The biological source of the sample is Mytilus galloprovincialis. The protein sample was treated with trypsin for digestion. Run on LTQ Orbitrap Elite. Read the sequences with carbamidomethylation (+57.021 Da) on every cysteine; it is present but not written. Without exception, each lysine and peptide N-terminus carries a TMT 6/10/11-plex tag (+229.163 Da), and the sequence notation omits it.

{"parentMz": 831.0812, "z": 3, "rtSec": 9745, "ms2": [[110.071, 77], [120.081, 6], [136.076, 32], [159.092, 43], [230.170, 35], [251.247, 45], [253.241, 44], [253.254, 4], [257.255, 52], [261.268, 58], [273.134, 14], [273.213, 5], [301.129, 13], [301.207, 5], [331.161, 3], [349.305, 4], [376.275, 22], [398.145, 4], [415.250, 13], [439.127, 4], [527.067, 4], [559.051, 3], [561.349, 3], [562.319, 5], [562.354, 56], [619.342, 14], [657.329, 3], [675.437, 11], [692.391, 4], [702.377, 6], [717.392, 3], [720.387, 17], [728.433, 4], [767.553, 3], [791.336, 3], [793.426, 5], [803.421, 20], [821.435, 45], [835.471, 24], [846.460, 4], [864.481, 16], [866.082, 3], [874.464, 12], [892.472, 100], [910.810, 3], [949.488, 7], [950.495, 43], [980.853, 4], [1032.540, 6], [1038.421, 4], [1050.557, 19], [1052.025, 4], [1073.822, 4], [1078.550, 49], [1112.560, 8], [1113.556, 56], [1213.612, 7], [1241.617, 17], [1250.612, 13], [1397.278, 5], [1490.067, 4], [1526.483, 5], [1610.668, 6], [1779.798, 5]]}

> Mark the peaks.
376.275 → y1 +K
562.354 → y2 +W
675.437 → y3 +I
835.471 → y4 +C
950.495 → y5 +D
1113.556 → y6 +Y
1250.612 → y7 +H
301.207 → b1 +A
415.250 → b2 +N
562.319 → b3 +F
619.342 → b4 +G
720.387 → b5 +T
821.435 → b6 +T
892.472 → b7 +A
1078.550 → b8 +W
1241.617 → b9 +Y
702.377 → b5-H2O
803.421 → b6-H2O
874.464 → b7-H2O
273.213 → a1
692.391 → a5
864.481 → a7
1050.557 → a8
1213.612 → a9
273.134 → internal YH-CO
301.129 → internal YH
331.161 → internal GTTA
439.127 → internal YDC
110.071 → immonium H
120.081 → immonium F
136.076 → immonium Y
159.092 → immonium W
230.170 → tag ion

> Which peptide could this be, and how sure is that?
{"ANFGTTAWYHYDCIWK": "99%"}

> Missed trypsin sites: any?
It has none.

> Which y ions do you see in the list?
y1, y2, y3, y4, y5, y6 and y7.

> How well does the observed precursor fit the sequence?
A theoretical m/z of 831.0805 puts the error at +0.9 ppm.

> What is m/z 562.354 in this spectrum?
What appears at m/z 562.354 is y2, namely the last 2 residues (WK), charge 1+.